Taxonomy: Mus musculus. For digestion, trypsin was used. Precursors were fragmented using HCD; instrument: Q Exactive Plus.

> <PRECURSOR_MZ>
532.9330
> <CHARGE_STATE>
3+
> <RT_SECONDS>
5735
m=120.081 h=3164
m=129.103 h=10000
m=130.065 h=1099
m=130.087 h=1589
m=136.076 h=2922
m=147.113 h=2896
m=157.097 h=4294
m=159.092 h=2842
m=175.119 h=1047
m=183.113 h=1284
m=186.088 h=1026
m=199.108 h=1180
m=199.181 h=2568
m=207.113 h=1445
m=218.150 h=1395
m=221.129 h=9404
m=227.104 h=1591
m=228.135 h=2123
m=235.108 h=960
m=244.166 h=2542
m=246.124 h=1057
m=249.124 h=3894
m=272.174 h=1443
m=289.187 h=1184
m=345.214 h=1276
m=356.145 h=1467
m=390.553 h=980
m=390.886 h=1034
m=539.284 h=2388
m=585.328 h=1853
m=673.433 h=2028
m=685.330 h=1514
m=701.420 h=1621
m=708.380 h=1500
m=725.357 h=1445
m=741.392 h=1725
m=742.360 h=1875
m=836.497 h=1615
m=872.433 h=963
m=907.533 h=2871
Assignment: LNDRIEMWSYAAK (prob. 99%)
PTMs: none; Share of listed intensity explained: 39%; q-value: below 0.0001; Precursor neutral mass: 1595.777 Da; Order not shown by the fragments: D3-E6, S9-Y10
Assigned peaks: y1-H2O 129.10, imm Y 136.08, y1 147.11, imm W 159.09, y5 539.28, b2 228.14, y12++ 742.36, b6 741.39, y1-NH3 130.09, y11++ 685.33, y6 725.36, y2 218.15, y3 289.19, b7 872.43